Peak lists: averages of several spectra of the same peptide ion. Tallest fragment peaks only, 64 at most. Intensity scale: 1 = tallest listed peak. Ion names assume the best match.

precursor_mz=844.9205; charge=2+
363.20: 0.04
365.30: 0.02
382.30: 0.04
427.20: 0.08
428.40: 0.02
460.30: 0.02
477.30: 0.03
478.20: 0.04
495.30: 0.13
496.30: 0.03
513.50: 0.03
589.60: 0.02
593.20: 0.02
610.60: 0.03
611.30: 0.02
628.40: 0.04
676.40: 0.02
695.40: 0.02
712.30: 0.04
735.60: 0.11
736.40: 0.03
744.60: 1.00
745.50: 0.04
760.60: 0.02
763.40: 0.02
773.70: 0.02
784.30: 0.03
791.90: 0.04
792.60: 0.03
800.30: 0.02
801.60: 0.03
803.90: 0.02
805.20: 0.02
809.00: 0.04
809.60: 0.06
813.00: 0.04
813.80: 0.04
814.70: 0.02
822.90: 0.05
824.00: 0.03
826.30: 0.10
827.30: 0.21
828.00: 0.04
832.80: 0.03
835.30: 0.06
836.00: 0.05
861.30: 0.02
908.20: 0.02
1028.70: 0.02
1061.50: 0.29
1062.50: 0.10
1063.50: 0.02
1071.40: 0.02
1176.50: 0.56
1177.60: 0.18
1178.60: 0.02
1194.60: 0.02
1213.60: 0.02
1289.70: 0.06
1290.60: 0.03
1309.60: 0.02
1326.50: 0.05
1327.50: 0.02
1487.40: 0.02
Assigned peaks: 744.60 [y(14)++], 1176.50 [y(11)], 1061.50 [y(10)], 1177.60 [y(11) isotope], 495.30 [b(5)-H2O], 735.60 [y(14)-H2O++], 1062.50 [y(10) isotope], 1289.70 [y(12)], 836.00 [p-H2O++], 1326.50 [b(13)], 363.20 [y(3)], 628.40 [b(6)], 382.30 [b(4)-H2O], 801.60 [y(15)++], 1290.60 [y(12) isotope], 763.40 [y(7)], 676.40 [y(6)], 1213.60 [b(12)], 611.30 [b(6)-NH3], 1327.50 [b(13) isotope]
Peptide call: SNPTIDPNSSSLLSEK (0.99)
Calculated mass: 1687.8265 Da
From protein: Uncharacterized protein P25A2.03 (SPCP25A2.03, Q9URT2)
Residues: 273-288
Taxon: Schizosaccharomyces pombe

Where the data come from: Taxonomy: Schizosaccharomyces pombe. Fragmented using CID. Expect fragment mass errors of up to 0.5 m/z.